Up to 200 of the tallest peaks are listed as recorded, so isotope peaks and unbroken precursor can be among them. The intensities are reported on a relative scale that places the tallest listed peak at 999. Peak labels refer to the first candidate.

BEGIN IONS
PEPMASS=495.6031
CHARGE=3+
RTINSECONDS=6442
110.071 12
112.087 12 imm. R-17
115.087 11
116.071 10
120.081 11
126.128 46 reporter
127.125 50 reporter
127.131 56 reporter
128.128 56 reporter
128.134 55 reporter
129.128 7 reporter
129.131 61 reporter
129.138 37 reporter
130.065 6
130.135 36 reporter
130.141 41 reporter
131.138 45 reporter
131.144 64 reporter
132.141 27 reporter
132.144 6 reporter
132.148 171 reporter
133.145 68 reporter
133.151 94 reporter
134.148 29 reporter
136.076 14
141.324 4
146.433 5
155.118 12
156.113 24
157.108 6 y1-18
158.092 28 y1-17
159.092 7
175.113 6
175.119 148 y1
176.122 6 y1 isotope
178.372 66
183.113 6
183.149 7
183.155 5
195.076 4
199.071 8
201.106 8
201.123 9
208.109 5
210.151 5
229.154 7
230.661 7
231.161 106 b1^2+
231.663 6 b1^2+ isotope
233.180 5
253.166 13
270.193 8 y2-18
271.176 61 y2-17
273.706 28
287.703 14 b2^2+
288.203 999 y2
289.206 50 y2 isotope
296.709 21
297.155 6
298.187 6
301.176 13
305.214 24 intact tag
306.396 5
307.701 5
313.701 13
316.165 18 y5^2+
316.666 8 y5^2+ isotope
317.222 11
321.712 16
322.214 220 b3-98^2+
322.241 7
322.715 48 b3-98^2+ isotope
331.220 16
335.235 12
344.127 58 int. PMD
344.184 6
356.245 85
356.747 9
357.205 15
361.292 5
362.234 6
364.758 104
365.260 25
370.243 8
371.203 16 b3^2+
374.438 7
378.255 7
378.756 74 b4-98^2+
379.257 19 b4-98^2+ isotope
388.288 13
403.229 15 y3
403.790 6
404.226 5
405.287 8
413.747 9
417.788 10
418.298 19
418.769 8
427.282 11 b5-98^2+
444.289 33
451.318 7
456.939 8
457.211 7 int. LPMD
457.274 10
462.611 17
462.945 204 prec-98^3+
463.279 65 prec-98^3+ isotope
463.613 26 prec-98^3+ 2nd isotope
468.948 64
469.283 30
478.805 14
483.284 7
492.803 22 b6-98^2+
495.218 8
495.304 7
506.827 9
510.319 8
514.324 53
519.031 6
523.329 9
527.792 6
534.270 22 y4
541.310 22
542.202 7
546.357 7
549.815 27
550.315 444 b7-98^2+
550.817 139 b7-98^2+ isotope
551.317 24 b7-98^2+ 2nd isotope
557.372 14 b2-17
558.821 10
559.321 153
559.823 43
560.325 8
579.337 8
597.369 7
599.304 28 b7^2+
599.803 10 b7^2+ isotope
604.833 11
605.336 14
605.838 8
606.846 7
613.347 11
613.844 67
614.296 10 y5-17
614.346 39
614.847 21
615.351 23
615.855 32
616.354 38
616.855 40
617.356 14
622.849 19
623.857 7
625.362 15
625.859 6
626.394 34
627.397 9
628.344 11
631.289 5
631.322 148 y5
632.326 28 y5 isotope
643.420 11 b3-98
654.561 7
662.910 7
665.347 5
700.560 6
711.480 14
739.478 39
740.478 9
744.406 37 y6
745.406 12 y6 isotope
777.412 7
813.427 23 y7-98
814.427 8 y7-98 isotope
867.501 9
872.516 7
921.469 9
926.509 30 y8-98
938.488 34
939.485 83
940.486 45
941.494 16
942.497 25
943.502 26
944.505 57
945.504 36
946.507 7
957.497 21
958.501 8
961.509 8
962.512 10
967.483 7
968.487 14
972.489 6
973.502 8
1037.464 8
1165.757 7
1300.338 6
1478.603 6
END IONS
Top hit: (+304.21)-RLS(+79.97)LPMDIR [confident, 99%]
Calculated monoisotopic mass: 1483.7907 Da | Intensity explained: 64% | Backbone bonds with an ion: 8 of 8 | From protein: Cyclin-dependent kinase 18 (Cdk18, Q04899) | Protein positions: 73-81 | Taxon: Mus musculus | Order taken from the database: none

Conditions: The origin of the sample is Mus musculus. The protein sample was treated with trypsin for digestion. Instrument: Orbitrap Fusion Lumos (fragmentation by HCD).